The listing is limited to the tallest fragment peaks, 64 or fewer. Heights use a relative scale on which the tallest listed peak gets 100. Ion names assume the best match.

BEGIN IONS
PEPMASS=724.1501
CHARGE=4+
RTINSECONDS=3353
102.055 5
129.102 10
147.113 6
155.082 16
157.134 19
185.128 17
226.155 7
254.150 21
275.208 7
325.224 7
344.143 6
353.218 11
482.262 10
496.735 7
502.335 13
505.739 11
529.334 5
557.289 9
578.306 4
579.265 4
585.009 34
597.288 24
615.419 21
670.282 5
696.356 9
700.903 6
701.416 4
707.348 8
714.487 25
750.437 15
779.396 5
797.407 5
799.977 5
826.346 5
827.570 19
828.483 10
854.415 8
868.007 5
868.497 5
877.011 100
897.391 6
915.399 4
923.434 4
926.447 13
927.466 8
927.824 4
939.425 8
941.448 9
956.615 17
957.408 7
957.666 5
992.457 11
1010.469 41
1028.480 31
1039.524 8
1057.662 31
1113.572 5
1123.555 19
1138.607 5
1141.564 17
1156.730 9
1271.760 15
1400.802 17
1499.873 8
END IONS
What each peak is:
| m/z | ion |
|---|---|
| 147.113 | y1 |
| 275.208 | y2 |
| 502.335 | y4 |
| 615.419 | y5 |
| 714.487 | y6 |
| 827.570 | y7 |
| 956.615 | y8 |
| 1057.662 | y9 |
| 529.334 | y9 2+ |
| 1156.730 | y10 |
| 1271.760 | y11 |
| 1400.802 | y12 |
| 700.903 | y12 2+ |
| 1499.873 | y13 |
| 750.437 | y13 2+ |
| 799.977 | y14 2+ |
| 828.483 | y15 2+ |
| 877.011 | y16 2+ |
| 585.009 | y16 3+ |
| 185.128 | b2 |
| 578.306 | b6 |
| 707.348 | b7 |
| 854.415 | b8 |
| 941.448 | b9 |
| 1028.480 | b10 |
| 1141.564 | b11 |
| 129.102 | y1-H2O |
| 868.007 | y16-H2O 2+ |
| 868.497 | y16-NH3 2+ |
| 923.434 | b9-H2O |
| 1010.469 | b10-H2O |
| 505.739 | b10-H2O 2+ |
| 1123.555 | b11-H2O |
| 157.134 | a2 |
| 1113.572 | a11 |
| 155.082 | PG internal |
| 254.150 | PGV internal |
| 344.143 | VED internal |
| 353.218 | PGVV internal |
| 482.262 | PGVVE internal |
| 597.288 | PGVVED internal |
| 102.055 | immonium E |
Best match: IAGAQHEFSSLPGVVEDVTEIVLNLKK (0.99)
Mods: none
Molecular formula: C130H213N33O41
Theoretical neutral mass: 2892.5597 Da
Mass error: +4.0 ppm
Cleavages seen: 21 of 26
Protein's organism: Akkermansia muciniphila
Stretches of unproven order: I1-A2, G3-H6, N24-L25

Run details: This sample is of Akkermansia muciniphila ATCC BAA-835 origin. The sample: strain: MucT (ATCC BAA-835); material: cells; medium: basal medium; treatment: vehicle control; time: 21 h. Cleavage enzyme: trypsin. Spectra were recorded on Orbitrap Exploris 480 using HCD fragmentation.